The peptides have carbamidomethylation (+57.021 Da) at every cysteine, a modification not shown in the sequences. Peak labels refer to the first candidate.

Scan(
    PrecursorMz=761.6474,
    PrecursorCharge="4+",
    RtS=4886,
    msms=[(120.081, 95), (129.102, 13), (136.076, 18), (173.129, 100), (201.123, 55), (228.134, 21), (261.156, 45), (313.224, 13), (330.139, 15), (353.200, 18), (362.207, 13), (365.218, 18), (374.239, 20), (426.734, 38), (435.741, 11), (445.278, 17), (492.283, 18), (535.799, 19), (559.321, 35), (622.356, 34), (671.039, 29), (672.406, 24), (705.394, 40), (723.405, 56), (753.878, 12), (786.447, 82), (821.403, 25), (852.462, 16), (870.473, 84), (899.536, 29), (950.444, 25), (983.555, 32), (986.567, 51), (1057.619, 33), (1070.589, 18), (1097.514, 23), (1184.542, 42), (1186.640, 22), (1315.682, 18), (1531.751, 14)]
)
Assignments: {"261.156": "y2 +NK", "374.239": "y3 +I", "445.278": "y4 +A", "559.321": "y5 +N", "672.406": "y6 +L", "786.447": "y7 +N", "899.536": "y8 +I", "986.567": "y9 +S", "1186.640": "y11 +EA", "1315.682": "y12 +E", "1531.751": "y14 +SE", "201.123": "b2 +TV", "723.405": "b8", "1070.589": "b11 +VTF", "129.102": "y1-H2O", "821.403": "y15-H2O(2+)", "705.394": "b8-H2O", "173.129": "a2", "228.134": "int IN", "330.139": "int SGGQ", "362.207": "int TFL", "365.218": "int VPPA", "120.081": "F immonium"}
Rank 1: TVPPAVTGVTFLSGGQSEEEASINLNAINK
ID confidence: confident, 99%
Other contenders: none
PTMs: none; Molecular formula: C132H215N35O47; Calculated mass: 3042.5510 Da; Precursor error: +3.1 ppm; Bonds covered: 14 of 29; Protein match: Fructose-bisphosphate aldolase A (Aldoa, P05064); Position in protein: 260-289; Protein's organism: Mus musculus; Neutral mass: 3042.560 Da

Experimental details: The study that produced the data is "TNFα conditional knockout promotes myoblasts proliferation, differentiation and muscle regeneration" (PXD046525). Species of origin: Mus musculus. Sample details: material: primary myoblasts; genotype: floxed control (Tnf flox); time: 2 days differentiation; extract: nuclear protein fraction. Cleaved with trypsin. Instrument: Orbitrap Exploris 480 (fragmentation by HCD).